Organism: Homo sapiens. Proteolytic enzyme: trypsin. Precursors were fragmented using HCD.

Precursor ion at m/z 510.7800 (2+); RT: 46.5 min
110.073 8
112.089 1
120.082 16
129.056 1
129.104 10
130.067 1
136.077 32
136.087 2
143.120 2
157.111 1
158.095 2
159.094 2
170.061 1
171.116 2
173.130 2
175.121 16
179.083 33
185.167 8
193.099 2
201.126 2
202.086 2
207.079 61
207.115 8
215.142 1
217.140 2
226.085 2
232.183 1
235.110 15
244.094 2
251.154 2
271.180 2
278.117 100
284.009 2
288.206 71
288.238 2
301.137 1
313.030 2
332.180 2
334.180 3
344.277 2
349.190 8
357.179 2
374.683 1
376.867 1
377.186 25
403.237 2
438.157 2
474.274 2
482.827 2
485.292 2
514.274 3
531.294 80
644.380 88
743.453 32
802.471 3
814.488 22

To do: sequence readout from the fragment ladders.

The precursor ion (m/z 510.7800, charge 2+) has a neutral mass of 1019.545 Da.

From the C-terminus, the y series, with water plus one proton (19.018) as its origin:
y1 175.121: +156.103 = R
y2 288.206: +113.085 = L/I
y3 403.237: +115.031 = D
y4 474.274: +71.037 = A
y5 531.294: +57.020 = G
y6 644.380: +113.086 = L/I
y7 743.453: +99.073 = V
y8 814.488: +71.035 = A
Final y -> MH+: 206.06 = Y with the terminal +43.01

b series (read from the N-terminus; start 1.007, a proton):
b1 207.079: +206.072 = Y with the terminal +43.01
b2 278.117: +71.038 = A
b3 377.186: +99.069 = V

The assignment is [+43.0058]-YAVIGADLR, and calculation gives its mass as 1019.540 Da. The mass differences alone cannot distinguish L from I.

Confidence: 99%
Peak identities:
112.089 immonium R-NH3
136.077 immonium Y
143.120 internal-AV-CO
157.111 y1-H2O
158.095 y1-NH3
171.116 internal-AV
175.121 y1
179.083 a1
207.079 b1
244.094 internal-GAD
271.180 y2-NH3
278.117 b2
288.206 y2
349.190 a3
357.179 internal-IGAD
377.186 b3
403.237 y3
474.274 y4
531.294 y5
644.380 y6
743.453 y7
814.488 y8